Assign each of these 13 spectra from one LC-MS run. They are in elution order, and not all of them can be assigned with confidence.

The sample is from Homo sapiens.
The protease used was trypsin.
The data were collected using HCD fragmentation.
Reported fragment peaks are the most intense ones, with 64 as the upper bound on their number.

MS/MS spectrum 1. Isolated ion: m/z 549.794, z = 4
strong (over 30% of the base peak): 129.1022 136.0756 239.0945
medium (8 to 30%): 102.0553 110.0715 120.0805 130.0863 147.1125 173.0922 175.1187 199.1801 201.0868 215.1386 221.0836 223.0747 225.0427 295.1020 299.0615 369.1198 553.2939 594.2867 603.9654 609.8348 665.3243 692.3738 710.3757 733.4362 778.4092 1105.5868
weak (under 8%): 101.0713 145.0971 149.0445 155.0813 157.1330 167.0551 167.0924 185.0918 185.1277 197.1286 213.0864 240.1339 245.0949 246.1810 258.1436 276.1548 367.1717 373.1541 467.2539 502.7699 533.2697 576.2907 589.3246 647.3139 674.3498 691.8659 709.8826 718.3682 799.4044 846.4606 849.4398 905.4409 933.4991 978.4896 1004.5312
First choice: KTGSYGALAEITASKEGQKEK [99%]
Bonds covered: 13 of 20
Annotated peaks:
101.0713 → Imm-Q
102.0553 → Imm-E
129.1022 → y1-H2O
130.0863 → y1-NH3
136.0756 → Imm-Y
147.1125 → y1
240.1339 → y6(3+)
258.1436 → y2-H2O
276.1548 → y2
467.2539 → y8(2+)
502.7699 → y9(2+)
553.2939 → y10(2+)
589.3246 → y5
594.2867 → b6
609.8348 → y11(2+)
647.3139 → b7-H2O
665.3243 → b7
674.3498 → y12(2+)
709.8826 → y13(2+)
718.3682 → y6
778.4092 → b8
846.4606 → y7
849.4398 → b9
933.4991 → y8
978.4896 → b10
1004.5312 → y9
1105.5868 → y10

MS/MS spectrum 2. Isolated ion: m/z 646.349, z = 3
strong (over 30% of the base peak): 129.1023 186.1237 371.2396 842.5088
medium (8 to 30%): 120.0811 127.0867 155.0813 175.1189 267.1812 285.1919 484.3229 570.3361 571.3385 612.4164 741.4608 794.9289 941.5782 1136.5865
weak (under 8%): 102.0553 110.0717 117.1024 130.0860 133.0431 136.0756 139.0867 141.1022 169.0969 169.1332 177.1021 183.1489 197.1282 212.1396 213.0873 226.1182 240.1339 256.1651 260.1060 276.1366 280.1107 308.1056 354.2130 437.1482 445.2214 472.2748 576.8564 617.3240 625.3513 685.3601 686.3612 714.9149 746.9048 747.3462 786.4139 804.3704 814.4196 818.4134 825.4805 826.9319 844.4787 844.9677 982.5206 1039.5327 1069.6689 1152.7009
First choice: GKVC[+57.0215]FEM[+15.9949]KVTEKIPVR [99%]
Bonds covered: 11 of 15
Annotated peaks:
102.0553 → Imm-E
120.0811 → Imm-F
133.0431 → Imm-C(cam)
169.0969 → b2-NH3
169.1332 → internal PV-CO
175.1189 → y1
186.1237 → b2
197.1282 → internal PV
260.1060 → internal VC[+57.0215]
267.1812 → b3-H2O
276.1366 → internal M[+15.9949]K
280.1107 → internal C[+57.0215]F-CO
285.1919 → b3
308.1056 → internal C[+57.0215]F
354.2130 → y3-NH3
371.2396 → y3
437.1482 → internal C[+57.0215]FE
445.2214 → b4
472.2748 → internal TEKI
484.3229 → y4
612.4164 → y5
714.9149 → y12-CH4SO(2+)
741.4608 → y6
746.9048 → y12(2+)
794.9289 → y13-CH4SO(2+)
804.3704 → b7-CH4SO
818.4134 → y13-NH3(2+)
825.4805 → y7-NH3
826.9319 → y13(2+)
842.5088 → y7
941.5782 → y8
1069.6689 → y9
1152.7009 → y10-CH4SO

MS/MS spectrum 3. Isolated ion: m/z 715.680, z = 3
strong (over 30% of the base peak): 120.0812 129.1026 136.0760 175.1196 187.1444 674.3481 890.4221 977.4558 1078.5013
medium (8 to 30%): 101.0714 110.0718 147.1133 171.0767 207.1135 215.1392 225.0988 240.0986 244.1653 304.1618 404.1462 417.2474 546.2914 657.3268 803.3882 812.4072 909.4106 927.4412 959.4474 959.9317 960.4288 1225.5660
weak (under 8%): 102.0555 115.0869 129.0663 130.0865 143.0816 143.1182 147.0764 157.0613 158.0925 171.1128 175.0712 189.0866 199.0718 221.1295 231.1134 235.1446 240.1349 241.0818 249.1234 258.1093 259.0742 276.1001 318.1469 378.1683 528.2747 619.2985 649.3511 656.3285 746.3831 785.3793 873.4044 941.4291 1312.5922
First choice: TIKQM[+15.9949]QSSFTSSEQELER [90%]
Bonds covered: 13 of 17
Annotated peaks:
101.0714 → Imm-Q
102.0555 → Imm-E
120.0812 → Imm-F
147.0764 → internal SS-CO
157.0613 → internal SS-H2O
158.0925 → y1-NH3
171.0767 → internal TS-H2O
175.0712 → internal SS
175.1196 → y1
187.1444 → a2
189.0866 → internal TS
215.1392 → b2
221.1295 → internal FT-CO
231.1134 → internal FT-H2O
240.0986 → internal EQ-H2O
249.1234 → internal FT
258.1093 → internal EQ
276.1001 → internal QM[+15.9949]
304.1618 → y2
417.2474 → y3
528.2747 → y4-H2O
546.2914 → y4
619.2985 → b11-H2O(2+)
656.3285 → y5-H2O
657.3268 → y5-NH3
674.3481 → y5
746.3831 → b6
785.3793 → y6-H2O
803.3882 → y6
873.4044 → y7-NH3
890.4221 → y7
959.4474 → y8-H2O
960.4288 → y8-NH3
977.4558 → y8
1078.5013 → y9
1225.5660 → y10
1312.5922 → y11

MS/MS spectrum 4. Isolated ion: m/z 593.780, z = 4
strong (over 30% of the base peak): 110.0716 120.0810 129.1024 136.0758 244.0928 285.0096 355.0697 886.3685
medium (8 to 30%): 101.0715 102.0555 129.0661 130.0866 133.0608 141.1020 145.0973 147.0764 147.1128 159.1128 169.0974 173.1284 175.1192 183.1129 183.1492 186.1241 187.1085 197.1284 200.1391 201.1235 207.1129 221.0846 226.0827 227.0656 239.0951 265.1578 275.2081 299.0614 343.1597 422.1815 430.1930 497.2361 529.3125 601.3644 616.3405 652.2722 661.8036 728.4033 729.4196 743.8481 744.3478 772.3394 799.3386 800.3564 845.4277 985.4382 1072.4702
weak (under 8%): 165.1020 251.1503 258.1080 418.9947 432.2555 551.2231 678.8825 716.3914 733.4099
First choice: DQVTAQEIFQDN[+0.9840]HEDGPTAKK [35%]; DQVTAQEIFQ[+0.9840]DNHEDGPTAKK [25%]; DQVTAQ[+0.9840]EIFQDNHEDGPTAKK [20%]; DQVTAQEIFQDNHEDGPTAKK via the M+1 peak [5%]
Annotated peaks under the best match:
101.0715 → Imm-Q
102.0555 → Imm-E
110.0716 → Imm-H
120.0810 → Imm-F
129.1024 → y1-H2O
130.0866 → y1-NH3
147.1128 → y1
201.1235 → y6(3+)
226.0827 → b2-H2O
227.0656 → b2-NH3
244.0928 → b2
275.2081 → y2
343.1597 → b3
430.1930 → internal TAQE
497.2361 → b5-H2O
601.3644 → y6
661.8036 → y12-H2O(2+)
716.3914 → y7
744.3478 → y13(2+)
772.3394 → b7
845.4277 → y8
886.3685 → b15(2+)

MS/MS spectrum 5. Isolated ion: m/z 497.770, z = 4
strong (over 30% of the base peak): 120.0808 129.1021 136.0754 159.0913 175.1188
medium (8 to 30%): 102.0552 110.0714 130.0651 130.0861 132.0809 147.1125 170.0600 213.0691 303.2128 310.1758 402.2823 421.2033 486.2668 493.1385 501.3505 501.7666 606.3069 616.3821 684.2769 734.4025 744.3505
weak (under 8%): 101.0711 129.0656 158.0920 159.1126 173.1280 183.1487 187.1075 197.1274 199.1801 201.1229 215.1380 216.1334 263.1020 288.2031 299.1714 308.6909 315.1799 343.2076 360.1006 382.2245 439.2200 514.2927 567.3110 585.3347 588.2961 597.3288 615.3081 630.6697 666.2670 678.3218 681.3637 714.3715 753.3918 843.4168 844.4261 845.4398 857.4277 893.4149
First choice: VSRLEEELANLKDESKK [90%]
Bonds covered: 9 of 16
Annotated peaks:
102.0552 → Imm-E
129.1021 → y1-H2O
130.0861 → y1-NH3
147.1125 → y1
159.1126 → a2
187.1075 → b2
343.2076 → b3
585.3347 → b5
588.2961 → y5-H2O
606.3069 → y5
714.3715 → b6
734.4025 → y6
843.4168 → b7
857.4277 → b15(2+)

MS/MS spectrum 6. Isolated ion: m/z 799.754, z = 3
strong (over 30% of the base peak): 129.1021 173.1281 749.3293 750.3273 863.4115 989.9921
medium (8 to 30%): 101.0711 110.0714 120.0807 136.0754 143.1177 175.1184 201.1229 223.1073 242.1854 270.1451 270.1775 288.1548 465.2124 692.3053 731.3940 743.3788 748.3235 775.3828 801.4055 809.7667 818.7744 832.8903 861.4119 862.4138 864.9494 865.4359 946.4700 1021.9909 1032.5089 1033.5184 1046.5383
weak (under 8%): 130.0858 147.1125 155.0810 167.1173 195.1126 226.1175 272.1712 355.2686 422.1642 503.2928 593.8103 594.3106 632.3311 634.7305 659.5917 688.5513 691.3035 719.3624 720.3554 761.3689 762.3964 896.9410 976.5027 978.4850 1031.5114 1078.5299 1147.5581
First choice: LKISYKDALDRSM[+15.9949]VEEGTGLR [99%]
Bonds covered: 11 of 20
Annotated peaks:
136.0754 → Imm-Y
175.1184 → y1
242.1854 → b2
355.2686 → b3
503.2928 → y5
632.3311 → y6
719.3624 → y19(3+)
743.3788 → y14-CH4SO(2+)
761.3689 → y7
775.3828 → y14(2+)
832.8903 → y15(2+)
864.9494 → y16-CH4SO(2+)
896.9410 → y16(2+)
946.4700 → y17-CH4SO(2+)
976.5027 → b17(2+)
978.4850 → y17(2+)
989.9921 → y18-CH4SO(2+)
1021.9909 → y18(2+)
1046.5383 → y19-CH4SO(2+)
1078.5299 → y19(2+)

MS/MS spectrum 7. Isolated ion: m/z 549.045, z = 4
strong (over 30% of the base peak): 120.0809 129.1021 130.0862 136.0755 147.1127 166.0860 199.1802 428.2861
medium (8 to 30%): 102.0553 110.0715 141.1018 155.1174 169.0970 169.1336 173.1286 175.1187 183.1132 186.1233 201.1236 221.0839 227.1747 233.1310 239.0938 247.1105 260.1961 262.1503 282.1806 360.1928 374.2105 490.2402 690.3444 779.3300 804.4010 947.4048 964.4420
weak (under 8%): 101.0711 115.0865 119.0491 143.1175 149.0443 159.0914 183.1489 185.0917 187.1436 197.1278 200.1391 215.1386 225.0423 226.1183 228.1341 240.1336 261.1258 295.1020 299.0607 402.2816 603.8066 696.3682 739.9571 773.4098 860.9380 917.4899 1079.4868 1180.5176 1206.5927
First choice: VM[+15.9949]ILITDGKSSDAFRDPAIK [90%]
Bonds covered: 9 of 19
Annotated peaks:
120.0809 → Imm-F
129.1021 → y1-H2O
130.0862 → y1-NH3
147.1127 → y1
183.1132 → b2-CH4SO
247.1105 → b2
260.1961 → y2
282.1806 → internal PAI
360.1928 → b3
374.2105 → internal M[+15.9949]IL
428.2861 → y4
490.2402 → internal DAFR
603.8066 → y11(2+)
696.3682 → y13(2+)
804.4010 → y15(2+)
860.9380 → y16(2+)
917.4899 → y17(2+)
1206.5927 → y11

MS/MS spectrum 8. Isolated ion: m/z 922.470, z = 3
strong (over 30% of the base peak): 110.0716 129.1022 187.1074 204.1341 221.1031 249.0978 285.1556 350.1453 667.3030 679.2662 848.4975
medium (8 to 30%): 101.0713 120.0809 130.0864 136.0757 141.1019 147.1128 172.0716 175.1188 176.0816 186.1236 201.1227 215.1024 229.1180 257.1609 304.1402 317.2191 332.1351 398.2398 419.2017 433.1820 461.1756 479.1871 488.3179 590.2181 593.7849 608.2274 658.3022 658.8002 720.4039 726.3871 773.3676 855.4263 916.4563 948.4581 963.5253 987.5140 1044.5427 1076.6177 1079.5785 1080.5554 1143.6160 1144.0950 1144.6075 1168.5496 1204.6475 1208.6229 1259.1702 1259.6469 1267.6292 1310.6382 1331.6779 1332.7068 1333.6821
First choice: [-17.0265]-QHTEEAIRQQEVEQLDFRDLLGK [99%]
Bonds covered: 16 of 22
Annotated peaks:
101.0713 → Imm-Q
110.0716 → Imm-H
120.0809 → Imm-F
129.1022 → y1-H2O
130.0864 → y1-NH3
147.1128 → y1
186.1236 → y2-H2O
187.1074 → y2-NH3
201.1227 → internal EV-CO
204.1341 → y2
221.1031 → a2
229.1180 → internal EV
249.0978 → b2
317.2191 → y3
332.1351 → b3-H2O
350.1453 → b3
419.2017 → internal DFR
461.1756 → b4-H2O
479.1871 → b4
590.2181 → b5-H2O
593.7849 → b10-H2O(2+)
608.2274 → b5
658.3022 → b11-H2O(2+)
658.8002 → b11-NH3(2+)
667.3030 → b11(2+)
679.2662 → b6
848.4975 → y7
916.4563 → precursor-H2O(3+)
948.4581 → b8
963.5253 → y8
987.5140 → y16(2+)
1076.6177 → y9
1079.5785 → y18(2+)
1144.0950 → y19(2+)
1168.5496 → b19(2+)
1204.6475 → y10
1208.6229 → y20(2+)
1259.1702 → y21(2+)

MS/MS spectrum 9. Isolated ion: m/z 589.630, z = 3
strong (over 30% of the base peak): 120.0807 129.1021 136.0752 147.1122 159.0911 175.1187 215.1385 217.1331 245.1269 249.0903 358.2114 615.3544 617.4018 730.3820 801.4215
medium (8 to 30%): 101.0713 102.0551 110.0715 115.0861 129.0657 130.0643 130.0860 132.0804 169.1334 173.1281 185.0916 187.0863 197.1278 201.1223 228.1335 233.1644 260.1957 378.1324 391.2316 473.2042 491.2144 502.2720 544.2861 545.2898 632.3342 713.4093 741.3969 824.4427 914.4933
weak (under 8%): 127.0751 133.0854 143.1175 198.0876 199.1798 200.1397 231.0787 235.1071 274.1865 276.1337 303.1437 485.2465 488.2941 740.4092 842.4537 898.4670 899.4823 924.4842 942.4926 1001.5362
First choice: M[+15.9949]TELFQSLADLNNVR [99%]
Bonds covered: 10 of 14
Annotated peaks:
101.0713 → Imm-Q
102.0551 → Imm-E
120.0807 → Imm-F
175.1187 → y1
185.0916 → b2-CH4SO
231.0787 → b2-H2O
249.0903 → b2
274.1865 → y2
378.1324 → b3
473.2042 → b4-H2O
485.2465 → y4-NH3
491.2144 → b4
502.2720 → y4
615.3544 → y5
730.3820 → y6
801.4215 → y7
1001.5362 → y9

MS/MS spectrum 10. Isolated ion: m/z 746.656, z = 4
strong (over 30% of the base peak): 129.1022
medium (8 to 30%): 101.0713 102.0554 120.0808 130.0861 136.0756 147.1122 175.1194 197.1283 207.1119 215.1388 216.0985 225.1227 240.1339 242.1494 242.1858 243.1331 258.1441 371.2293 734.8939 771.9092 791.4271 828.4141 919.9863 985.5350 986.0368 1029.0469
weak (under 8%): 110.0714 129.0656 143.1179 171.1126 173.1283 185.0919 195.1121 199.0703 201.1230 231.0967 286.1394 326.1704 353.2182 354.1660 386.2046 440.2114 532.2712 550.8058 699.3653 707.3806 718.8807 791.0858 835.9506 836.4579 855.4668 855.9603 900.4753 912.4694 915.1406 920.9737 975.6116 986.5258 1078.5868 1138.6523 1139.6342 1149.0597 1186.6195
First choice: LKELESQVSGLEKEAIELREAVEQQK [99%]
Bonds covered: 13 of 25
Annotated peaks:
101.0713 → Imm-Q
102.0554 → Imm-E
129.1022 → y1-H2O
130.0861 → y1-NH3
147.1122 → y1
242.1858 → b2
258.1441 → y2-NH3
353.2182 → b3-H2O
371.2293 → b3
386.2046 → y3-NH3
532.2712 → y4
550.8058 → y9(2+)
707.3806 → y12(2+)
771.9092 → y13(2+)
791.0858 → y21(3+)
791.4271 → y21(3+) 13C
835.9506 → y14(2+)
836.4579 → y14(2+) 13C
900.4753 → y15(2+)
985.5350 → y17(2+)
986.0368 → y17(2+) 13C
1029.0469 → y18(2+)
1078.5868 → y19(2+)

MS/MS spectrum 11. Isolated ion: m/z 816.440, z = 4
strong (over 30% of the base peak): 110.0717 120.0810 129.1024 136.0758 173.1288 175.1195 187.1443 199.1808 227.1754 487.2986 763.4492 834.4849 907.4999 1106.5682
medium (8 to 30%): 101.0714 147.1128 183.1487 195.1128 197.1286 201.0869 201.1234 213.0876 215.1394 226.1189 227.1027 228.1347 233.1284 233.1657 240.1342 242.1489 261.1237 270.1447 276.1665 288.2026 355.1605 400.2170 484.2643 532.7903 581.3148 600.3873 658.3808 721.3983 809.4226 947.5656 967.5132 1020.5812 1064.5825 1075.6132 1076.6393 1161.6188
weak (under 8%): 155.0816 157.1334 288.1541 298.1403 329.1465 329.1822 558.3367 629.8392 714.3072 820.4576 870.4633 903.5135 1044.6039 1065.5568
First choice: ILITQ[+0.9840]EKPSAEFITLNDC[+57.0215]LQLAYLPSKR [40%]; ILITQEKPSAEFITLN[+0.9840]DC[+57.0215]LQLAYLPSKR [40%]
Positional isomers that this scan does not fully resolve.
Annotated peaks under the best match:
101.0714 → Imm-Q
120.0810 → Imm-F
136.0758 → Imm-Y
175.1195 → y1
187.1443 → internal IT-CO
197.1286 → internal IT-H2O
199.1808 → a2
201.0869 → internal AE
215.1394 → internal IT
227.1754 → b2
228.1347 → internal LN
242.1489 → internal LQ
329.1822 → internal TLN
487.2986 → y4
600.3873 → y5
763.4492 → y6
834.4849 → y7
947.5656 → y8
1075.6132 → y9

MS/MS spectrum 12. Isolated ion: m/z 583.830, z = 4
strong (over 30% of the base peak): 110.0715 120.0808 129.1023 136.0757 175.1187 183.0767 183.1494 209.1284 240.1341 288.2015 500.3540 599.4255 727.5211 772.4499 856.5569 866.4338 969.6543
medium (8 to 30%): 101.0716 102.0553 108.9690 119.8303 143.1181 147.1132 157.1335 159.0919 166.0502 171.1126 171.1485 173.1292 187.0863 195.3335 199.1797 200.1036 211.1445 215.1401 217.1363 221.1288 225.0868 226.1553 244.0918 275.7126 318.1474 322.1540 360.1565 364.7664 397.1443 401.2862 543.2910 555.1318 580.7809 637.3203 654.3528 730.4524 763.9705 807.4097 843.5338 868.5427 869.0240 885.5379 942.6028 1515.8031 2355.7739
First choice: AQDGSHPLSLQ[+0.9840]DLIEKVVILR [50%]; AQDGSHPLSLQDLIEKVVILR via the M+1 peak [50%]
The 1 Da shift has two readings: isotope or deamidation.
Annotated peaks under the best match:
101.0716 → Imm-Q
102.0553 → Imm-E
110.0715 → Imm-H
175.1187 → y1
183.0767 → b2-NH3
200.1036 → b2
288.2015 → y2
397.1443 → internal DGSH
401.2862 → y3
500.3540 → y4
599.4255 → y5
727.5211 → y6
763.9705 → y13(2+)
856.5569 → y7
869.0240 → y15(2+)
969.6543 → y8

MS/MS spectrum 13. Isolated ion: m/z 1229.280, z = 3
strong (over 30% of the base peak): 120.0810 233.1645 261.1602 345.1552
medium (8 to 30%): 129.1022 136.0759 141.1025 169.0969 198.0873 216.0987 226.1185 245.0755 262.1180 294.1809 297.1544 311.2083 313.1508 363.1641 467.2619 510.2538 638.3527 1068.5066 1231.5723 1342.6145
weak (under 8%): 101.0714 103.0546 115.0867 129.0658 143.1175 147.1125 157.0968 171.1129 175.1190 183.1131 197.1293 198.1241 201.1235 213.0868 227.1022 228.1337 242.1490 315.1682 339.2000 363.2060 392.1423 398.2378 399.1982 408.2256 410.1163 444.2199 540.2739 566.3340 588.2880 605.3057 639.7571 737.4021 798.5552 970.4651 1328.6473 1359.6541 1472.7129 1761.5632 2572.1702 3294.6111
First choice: FIFNTVGGFDEISPAGIQVSFVQYSDEVKSEFK via the M+1 peak [90%]
Bonds covered: 9 of 32
Annotated peaks:
101.0714 → Imm-Q
120.0810 → Imm-F
129.0658 → internal AG
129.1022 → y1-H2O
136.0759 → Imm-Y
141.1025 → internal PA-CO
143.1175 → internal GI-CO
147.1125 → y1
157.0968 → internal VG
169.0969 → internal PA
171.1129 → internal GI
183.1131 → internal TV-H2O
198.0873 → internal NT-H2O
201.1235 → internal TV
216.0987 → internal NT
226.1185 → internal PAG
228.1337 → internal QV
233.1645 → a2
242.1490 → internal IQ
245.0755 → internal DE
261.1602 → b2
262.1180 → internal FN
294.1809 → y2
297.1544 → internal NTV-H2O
313.1508 → internal SPAG
315.1682 → internal NTV
339.2000 → internal PAGI
345.1552 → internal FNT-H2O
363.1641 → internal FNT
392.1423 → internal FDE
398.2378 → internal GIQV
408.2256 → b3
467.2619 → internal PAGIQ
510.2538 → y4
605.3057 → b5-H2O
638.3527 → y5
1068.5066 → y9
1231.5723 → y10
1342.6145 → y11-NH3
1359.6541 → y11